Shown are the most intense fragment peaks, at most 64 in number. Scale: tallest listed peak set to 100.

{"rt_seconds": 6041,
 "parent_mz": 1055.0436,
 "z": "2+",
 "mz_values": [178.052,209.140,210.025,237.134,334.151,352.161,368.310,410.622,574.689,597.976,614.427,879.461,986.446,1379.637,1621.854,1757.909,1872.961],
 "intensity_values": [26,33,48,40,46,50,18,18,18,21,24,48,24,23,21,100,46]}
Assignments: 209.140 a2 | 237.134 b2 | 334.151 b3-H2O | 352.161 b3 | 614.427 y5 | 879.461 y15++ | 1757.909 y15 | 1872.961 y16
Putative peptide: HVDPSTNELC[Carbamidomethyl]NLDLVKVR (prob. 60%)
Precursor neutral mass: 2108.073 Da

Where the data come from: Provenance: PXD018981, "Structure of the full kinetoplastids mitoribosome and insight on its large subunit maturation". Species listed for the study: Leishmania tarentolae and Trypanosoma cruzi cruzi. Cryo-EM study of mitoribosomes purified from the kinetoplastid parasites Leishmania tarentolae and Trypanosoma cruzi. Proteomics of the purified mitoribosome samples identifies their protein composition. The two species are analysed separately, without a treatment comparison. Digestion: trypsin. Acquired on Q Exactive.